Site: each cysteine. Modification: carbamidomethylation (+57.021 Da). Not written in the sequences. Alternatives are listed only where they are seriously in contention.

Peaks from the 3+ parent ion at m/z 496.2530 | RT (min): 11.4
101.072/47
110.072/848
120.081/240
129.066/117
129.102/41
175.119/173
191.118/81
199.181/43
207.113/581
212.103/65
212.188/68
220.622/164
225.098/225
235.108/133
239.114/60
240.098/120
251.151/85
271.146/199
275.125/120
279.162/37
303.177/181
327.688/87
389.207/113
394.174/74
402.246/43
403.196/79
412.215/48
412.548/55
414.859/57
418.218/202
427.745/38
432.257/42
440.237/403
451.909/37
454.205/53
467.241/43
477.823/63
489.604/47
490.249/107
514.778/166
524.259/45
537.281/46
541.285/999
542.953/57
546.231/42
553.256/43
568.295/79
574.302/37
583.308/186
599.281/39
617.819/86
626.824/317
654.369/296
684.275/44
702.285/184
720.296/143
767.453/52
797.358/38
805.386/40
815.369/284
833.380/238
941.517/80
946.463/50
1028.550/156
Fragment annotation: imm(Q) at 101.072, imm(H) at 110.072, imm(F) at 120.081, y1 at 175.119, a2 at 207.113, y3++ at 220.622, int(SH) at 225.098, b2 at 235.108, int(TH) at 239.114, y4++ at 271.146, y2 at 303.177, y5++ at 327.688, y10+++ at 389.207, y11+++ at 418.218, y7++ at 427.745, y3 at 440.237, y12+++ at 467.241, p-H2O+++ at 490.249, y9++ at 514.778, b10++ at 524.259, y4 at 541.285, b5 at 546.231, y10-H2O++ at 574.302, y10++ at 583.308, y11-H2O++ at 617.819, y11++ at 626.824, y5 at 654.369, b7-H2O at 702.285, b7 at 720.296, y6 at 767.453, a8 at 805.386, b8-H2O at 815.369, b8 at 833.380, y8 at 941.517, b9 at 946.463, y9 at 1028.550
Best match: SFSHSSSLITHQR
Certainty: very high, 99%
Chemical formula: C63H99N21O21
Precursor mass error: +3.2 ppm
Matched intensity: 81%
Bond coverage: 12 of 12
Source protein: Zinc finger protein 256 (ZNF256, Q9Y2P7)
Residues: 331-343
Organism: Homo sapiens
Precursor neutral mass: 1485.737 Da
Residues whose order the peaks leave open: none

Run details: The sample was taken from Homo sapiens. Sample conditions: strain: U2OS; material: cells; method: Q Exactive HF; fraction: F5. Protease for the digest: trypsin. Fragmentation type: HCD.